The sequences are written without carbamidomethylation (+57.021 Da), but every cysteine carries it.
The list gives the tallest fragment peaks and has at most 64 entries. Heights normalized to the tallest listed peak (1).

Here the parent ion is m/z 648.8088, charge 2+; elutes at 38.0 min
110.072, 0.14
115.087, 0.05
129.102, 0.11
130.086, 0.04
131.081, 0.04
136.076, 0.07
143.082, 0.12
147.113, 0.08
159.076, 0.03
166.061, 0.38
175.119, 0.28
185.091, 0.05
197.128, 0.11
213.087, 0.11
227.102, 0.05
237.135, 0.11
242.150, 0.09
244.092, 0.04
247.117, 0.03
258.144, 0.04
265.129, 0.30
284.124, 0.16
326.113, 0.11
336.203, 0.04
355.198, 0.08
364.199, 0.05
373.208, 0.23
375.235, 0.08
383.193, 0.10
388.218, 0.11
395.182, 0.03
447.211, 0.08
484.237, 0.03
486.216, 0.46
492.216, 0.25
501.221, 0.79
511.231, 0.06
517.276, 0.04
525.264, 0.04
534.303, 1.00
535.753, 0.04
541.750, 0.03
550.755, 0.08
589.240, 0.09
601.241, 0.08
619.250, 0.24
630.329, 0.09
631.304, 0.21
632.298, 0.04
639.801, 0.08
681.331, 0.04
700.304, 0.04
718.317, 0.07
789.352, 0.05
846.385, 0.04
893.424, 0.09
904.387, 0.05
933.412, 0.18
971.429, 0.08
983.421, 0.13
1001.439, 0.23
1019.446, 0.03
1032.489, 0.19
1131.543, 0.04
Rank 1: (+27.99)-HVVSTNEEPEK [good]
Precursor mass error: +2.8 ppm
Protein match: Tubulointerstitial nephritis antigen-like (Tinag, Q9WUR0)
Residues: 393-403
Species: Mus musculus
Observed mass: 1295.603 Da
Peak annotations:
m/z 166.061: b1
m/z 265.129: b2
m/z 373.208: y3
m/z 631.304: y5
m/z 1032.489: y9
m/z 933.412: y8
m/z 110.072: imm(H)
m/z 237.135: a2
m/z 129.102: y1-H2O
m/z 639.801: precursor-H2O^2+
m/z 147.113: y1
m/z 355.198: y3-H2O
m/z 511.231: b9^2+
m/z 364.199: b3
m/z 846.385: y7
m/z 258.144: y2-H2O
m/z 1131.543: y10
m/z 130.086: y1-NH3
m/z 336.203: a3
m/z 484.237: y4-H2O
m/z 247.117: b2-H2O

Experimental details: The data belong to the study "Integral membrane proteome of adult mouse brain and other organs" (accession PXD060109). The sample material stems from Mus musculus. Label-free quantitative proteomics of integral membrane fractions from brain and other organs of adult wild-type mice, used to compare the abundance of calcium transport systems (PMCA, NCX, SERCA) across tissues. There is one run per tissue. The sample: genotype: wild type; material: kidney; extract: integral membrane fraction (carbonate-extracted); time: adult. The digest was prepared with trypsin.